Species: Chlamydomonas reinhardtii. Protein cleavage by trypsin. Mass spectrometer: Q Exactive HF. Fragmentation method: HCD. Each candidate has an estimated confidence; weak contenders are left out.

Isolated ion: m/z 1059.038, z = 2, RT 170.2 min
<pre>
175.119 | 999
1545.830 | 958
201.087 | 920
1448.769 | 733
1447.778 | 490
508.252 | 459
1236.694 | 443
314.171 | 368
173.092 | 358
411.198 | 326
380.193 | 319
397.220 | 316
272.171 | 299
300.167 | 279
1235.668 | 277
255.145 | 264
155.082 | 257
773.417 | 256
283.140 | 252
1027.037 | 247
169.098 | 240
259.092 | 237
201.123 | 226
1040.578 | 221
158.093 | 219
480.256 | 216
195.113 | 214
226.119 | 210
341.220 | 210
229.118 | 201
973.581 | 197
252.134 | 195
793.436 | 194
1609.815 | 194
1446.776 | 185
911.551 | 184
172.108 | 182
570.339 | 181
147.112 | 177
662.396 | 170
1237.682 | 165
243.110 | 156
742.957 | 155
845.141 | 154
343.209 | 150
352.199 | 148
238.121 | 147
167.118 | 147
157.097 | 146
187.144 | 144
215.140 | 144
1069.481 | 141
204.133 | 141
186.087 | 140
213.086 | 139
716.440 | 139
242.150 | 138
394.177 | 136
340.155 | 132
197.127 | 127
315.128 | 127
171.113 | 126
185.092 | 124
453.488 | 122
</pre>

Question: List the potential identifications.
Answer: PPGQQPPDM[+15.9949]LEVLEQVAPR
Certainty: confident

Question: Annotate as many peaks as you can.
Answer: 158.093 is y1-NH3; 167.118 is a2; 175.119 is y1; 195.113 is b2; 252.134 is b3; 255.145 is y2-NH3; 272.171 is y2; 283.140 is int PGQ; 343.209 is y3; 352.199 is a4; 380.193 is b4; 411.198 is int PGQQ; 480.256 is a5; 508.252 is b5; 570.339 is y5; 1027.037 is p-CH4SO 2+; 1040.578 is y9; 1236.694 is y11-CH4SO; 1448.769 is y13-CH4SO; 1545.830 is y14-CH4SO; 1609.815 is y14

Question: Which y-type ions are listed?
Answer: y1, y2, y3, y5, y9 and y14.